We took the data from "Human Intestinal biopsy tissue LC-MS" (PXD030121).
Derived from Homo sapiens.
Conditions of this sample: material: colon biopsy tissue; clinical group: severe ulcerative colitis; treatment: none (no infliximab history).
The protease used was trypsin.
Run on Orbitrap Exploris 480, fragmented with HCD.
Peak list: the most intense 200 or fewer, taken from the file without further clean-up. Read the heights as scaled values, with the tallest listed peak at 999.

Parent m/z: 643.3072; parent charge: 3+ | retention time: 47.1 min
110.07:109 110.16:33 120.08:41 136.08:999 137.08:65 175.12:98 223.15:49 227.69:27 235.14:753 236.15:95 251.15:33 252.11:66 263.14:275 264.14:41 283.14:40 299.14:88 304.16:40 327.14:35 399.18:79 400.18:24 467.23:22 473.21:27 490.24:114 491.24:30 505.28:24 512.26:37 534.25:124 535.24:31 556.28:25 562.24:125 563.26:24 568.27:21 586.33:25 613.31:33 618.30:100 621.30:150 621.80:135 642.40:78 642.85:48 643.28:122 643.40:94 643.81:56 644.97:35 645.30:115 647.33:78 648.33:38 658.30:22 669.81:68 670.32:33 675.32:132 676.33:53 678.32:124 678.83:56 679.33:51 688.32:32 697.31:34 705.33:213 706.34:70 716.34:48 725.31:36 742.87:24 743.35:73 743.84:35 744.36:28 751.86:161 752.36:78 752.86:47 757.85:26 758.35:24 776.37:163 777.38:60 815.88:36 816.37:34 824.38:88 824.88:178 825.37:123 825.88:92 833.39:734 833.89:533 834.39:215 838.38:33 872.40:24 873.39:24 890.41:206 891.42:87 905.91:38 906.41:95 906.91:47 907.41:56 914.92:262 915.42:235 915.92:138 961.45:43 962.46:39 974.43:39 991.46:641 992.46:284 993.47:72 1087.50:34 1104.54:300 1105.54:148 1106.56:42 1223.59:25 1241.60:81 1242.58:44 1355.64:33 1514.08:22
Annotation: Imm-H at 110.07 | Imm-F at 120.08 | Imm-Y at 136.08 | Imm-Y M+1 at 137.08 | y1 at 175.12 | internal HI-CO at 223.15 | a2 at 235.14 | a2 M+1 at 236.15 | internal HI at 251.15 | internal NH at 252.11 | b2 at 263.14 | b2 M+1 at 264.14 | internal YY-CO at 299.14 | y2 at 304.16 | internal YY at 327.14 | internal FNH at 399.18 | internal FNH M+1 at 400.18 | y3-NH3 at 473.21 | y3 at 490.24 | y3 M+1 at 491.24 | internal FNHI at 512.26 | internal YFNH at 562.24 | y4 at 618.30 | y10++ at 621.30 | y10++ M+1 at 621.80 | y11-NH3++ at 669.81 | y11++ at 678.32 | y11++ M+1 at 678.83 | y11++ M+2 at 679.33 | y5 at 705.33 | y5 M+1 at 706.34 | y12-NH3++ at 743.35 | y12-NH3++ M+1 at 743.84 | y12++ at 751.86 | y12++ M+1 at 752.36 | y12++ M+2 at 752.86 | y6 at 776.37 | b6 at 824.38 | y13-NH3++ at 824.88 | y13-NH3++ M+1 at 825.37 | y13-NH3++ M+2 at 825.88 | y13++ at 833.39 | y13++ M+1 at 833.89 | y13++ M+2 at 834.39 | y7-H2O at 872.40 | y7-NH3 at 873.39 | y7 at 890.41 | y7 M+1 at 891.42 | y14-H2O++ at 905.91 | y14-NH3++ at 906.41 | y14-NH3++ M+1 at 906.91 | y14-NH3++ M+2 at 907.41 | y14++ at 914.92 | y14++ M+1 at 915.42 | y14++ M+2 at 915.92 | y8-NH3 at 974.43 | y8 at 991.46 | y8 M+1 at 992.46 | y8 M+2 at 993.47 | y9 at 1104.54 | y9 M+1 at 1105.54 | b10 at 1223.59 | y10 at 1241.60 | y11 at 1355.64
Leading candidate: VYYFNHITNASQWER
Match probability: 0.99
Chemical formula: C89H122N24O25 | Calculated monoisotopic mass: 1926.9013 Da | Mass error: -0.8 ppm | Bond coverage: 14 of 14 | Source protein: Peptidyl-prolyl cis-trans isomerase NIMA-interacting 1 (PIN1, Q13526) | Organism: Homo sapiens | Measured neutral mass: 1926.900 Da | Residues the ladder does not order: none